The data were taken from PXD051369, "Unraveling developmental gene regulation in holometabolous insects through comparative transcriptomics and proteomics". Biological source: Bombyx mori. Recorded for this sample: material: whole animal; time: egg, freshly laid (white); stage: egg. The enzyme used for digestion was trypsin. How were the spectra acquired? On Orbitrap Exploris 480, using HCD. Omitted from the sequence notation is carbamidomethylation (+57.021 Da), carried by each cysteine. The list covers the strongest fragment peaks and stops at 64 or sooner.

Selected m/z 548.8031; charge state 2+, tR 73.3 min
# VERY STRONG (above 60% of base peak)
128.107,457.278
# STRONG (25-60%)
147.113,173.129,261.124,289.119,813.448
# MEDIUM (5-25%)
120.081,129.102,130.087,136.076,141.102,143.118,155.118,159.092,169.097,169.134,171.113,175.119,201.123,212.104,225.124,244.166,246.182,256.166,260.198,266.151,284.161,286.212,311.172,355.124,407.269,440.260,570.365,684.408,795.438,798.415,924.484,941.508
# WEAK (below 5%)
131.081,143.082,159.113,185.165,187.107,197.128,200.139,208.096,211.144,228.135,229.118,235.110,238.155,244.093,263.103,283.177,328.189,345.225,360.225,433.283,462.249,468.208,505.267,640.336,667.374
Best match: [Acetyl]-LQENLPNVK
Match confidence: very likely
Chemical formula: C48H81N13O16
Backbone bonds with an ion: 8 of 8
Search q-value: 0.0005
From protein: Egg-specific protein (693022, Q17219)
Residues: 513-521
Protein's organism: Bombyx mori
Precursor neutral mass: 1095.592 Da
Stretches of unproven order: none
Fragment matches: a1 = 128.107, y4 = 457.278, y7 = 813.448, y1 = 147.113, y1-H2O = 129.102, internal-PN = 212.104, internal-PNV = 311.172, y1-NH3 = 130.087, b2 = 284.161, y8-NH3 = 924.484, y6 = 684.408, b2-H2O = 266.151, y5 = 570.365, y2 = 246.182, y7-H2O = 795.438, y8 = 941.508, a2 = 256.166, internal-EN = 244.093, y3 = 360.225, internal-NL = 228.135, y8-H2O^2 = 462.249, internal-NL-CO = 200.139, b5 = 640.336, internal-LP = 211.144, y6-NH3 = 667.374